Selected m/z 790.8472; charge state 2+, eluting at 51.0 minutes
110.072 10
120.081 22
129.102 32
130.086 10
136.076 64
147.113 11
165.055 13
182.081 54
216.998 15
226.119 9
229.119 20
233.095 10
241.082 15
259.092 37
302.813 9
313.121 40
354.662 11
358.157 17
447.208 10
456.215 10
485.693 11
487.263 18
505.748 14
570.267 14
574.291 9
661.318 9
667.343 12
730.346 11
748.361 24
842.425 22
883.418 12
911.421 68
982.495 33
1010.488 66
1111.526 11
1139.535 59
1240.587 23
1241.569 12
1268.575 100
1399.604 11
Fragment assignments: 182.081 (y1), 313.121 (y2), 487.263 (b5), 574.291 (b6), 661.318 (b7), 748.361 (b8), 911.421 (b9), 456.215 (b9 2+), 1010.488 (b10), 505.748 (b10 2+), 1139.535 (b11), 570.267 (b11 2+), 1268.575 (b12), 1399.604 (b13), 730.346 (b8-H2O), 447.208 (b9-H2O 2+), 982.495 (a10), 1240.587 (a12), 229.119 (int. VE), 241.082 (int. EE-H2O), 259.092 (int. EE), 136.076 (Y immonium)
Possible sequences:
- SRSGVSSSYVEEMY | almost certain
Theoretical neutral mass: 1579.6824 Da | Matched intensity: 74% | Bonds covered: 9 of 13 | Organism: Mus musculus | Observed mass: 1579.680 Da | Cleavage: one end was not made by the enzyme | Order not fixed by the main ion series: S1-V5

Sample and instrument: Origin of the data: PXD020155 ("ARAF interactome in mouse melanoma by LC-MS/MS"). The sample under study is from Mus musculus. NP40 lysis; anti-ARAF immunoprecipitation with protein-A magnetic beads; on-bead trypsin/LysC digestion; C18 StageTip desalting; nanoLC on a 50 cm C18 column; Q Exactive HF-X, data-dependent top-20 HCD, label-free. The sample: strain: NRAS-mutated mouse melanoma cells; material: cultured melanoma cells; medium: HAM F-12 with 10% fetal bovine serum; extract: anti-ARAF immunoprecipitation, on-bead tryptic digest. Proteolysis: trypsin. Mass spectrometer Q Exactive HF-X, fragmentation HCD.